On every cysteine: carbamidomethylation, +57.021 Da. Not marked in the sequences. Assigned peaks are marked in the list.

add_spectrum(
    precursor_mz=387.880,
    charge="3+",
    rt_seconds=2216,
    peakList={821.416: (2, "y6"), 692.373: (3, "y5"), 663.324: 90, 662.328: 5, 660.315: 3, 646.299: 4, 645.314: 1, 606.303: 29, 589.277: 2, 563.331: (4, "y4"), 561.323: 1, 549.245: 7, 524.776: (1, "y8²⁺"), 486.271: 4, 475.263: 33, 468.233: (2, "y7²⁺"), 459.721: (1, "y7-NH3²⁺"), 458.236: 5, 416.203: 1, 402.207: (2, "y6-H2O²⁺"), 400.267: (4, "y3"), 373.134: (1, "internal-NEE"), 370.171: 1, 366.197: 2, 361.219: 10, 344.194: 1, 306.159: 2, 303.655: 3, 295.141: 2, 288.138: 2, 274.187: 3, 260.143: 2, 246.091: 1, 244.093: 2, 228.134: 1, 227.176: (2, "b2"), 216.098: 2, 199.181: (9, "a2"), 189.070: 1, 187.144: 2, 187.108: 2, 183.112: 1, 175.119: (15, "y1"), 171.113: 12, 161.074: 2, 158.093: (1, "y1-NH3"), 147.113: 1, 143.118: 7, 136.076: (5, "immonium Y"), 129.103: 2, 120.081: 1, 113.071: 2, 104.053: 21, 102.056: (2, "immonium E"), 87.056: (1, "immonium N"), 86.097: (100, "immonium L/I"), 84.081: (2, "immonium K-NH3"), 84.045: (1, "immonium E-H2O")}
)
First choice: LLNEEYPKR [99%]
Elemental formula: C52H84N14O16
Matched intensity: 36%
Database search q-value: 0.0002
Protein: Thioredoxin family protein (PBR_1067, D8DUP7)
Location: 192-200
Species: Segatella baroniae
Precursor neutral mass: 1160.618 Da
Probably mixed in: LGMNSVR, 2+, precursor 388.71. Ions: b2 171.113, y2 274.187, y3 361.219, y4 475.263, y5 606.303, y6 663.324

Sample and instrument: Organism: Segatella baroniae B14. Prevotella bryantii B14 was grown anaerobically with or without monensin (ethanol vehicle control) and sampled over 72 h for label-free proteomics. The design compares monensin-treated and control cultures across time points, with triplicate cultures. Sample conditions: strain: B14; material: cells; medium: M2-B. Digest: trypsin. Mass spectrometer: Q Exactive HF. Fragmentation method: HCD.